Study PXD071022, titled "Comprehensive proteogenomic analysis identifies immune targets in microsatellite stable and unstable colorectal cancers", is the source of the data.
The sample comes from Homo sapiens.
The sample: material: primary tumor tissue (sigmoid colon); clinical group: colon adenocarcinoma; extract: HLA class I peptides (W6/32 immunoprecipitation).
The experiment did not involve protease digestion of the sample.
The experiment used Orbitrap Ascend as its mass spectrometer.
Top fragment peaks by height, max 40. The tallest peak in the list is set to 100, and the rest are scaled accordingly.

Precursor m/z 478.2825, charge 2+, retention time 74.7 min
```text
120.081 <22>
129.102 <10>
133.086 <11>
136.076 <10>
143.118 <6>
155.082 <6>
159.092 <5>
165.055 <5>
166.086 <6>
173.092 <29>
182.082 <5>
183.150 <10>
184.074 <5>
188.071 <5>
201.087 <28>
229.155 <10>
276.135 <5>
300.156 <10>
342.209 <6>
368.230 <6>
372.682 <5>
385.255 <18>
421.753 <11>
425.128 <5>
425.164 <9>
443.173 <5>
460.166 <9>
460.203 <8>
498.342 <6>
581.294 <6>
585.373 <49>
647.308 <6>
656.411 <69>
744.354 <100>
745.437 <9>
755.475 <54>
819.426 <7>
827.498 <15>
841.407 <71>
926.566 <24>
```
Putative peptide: AEVASLPRL (99%)
Mods: none | Elemental formula: C42H74N12O13 | Precursor error: +0.6 ppm | Cleavages seen: 5 of 8 | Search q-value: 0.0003 | Protein match: Protein zyg-11 homolog B (ZYG11B, Q9C0D3) | Protein positions: 180-188 | Species: Homo sapiens | Observed mass: 954.550 Da | Order not fixed by the main ion series: A1-E2, P7-L9
Fragment ions: 385.26 y3; 498.34 y4; 585.37 y5; 656.41 y6; 755.48 y7; 201.09 b2; 300.16 b3; 368.23 y3-NH3; 173.09 a2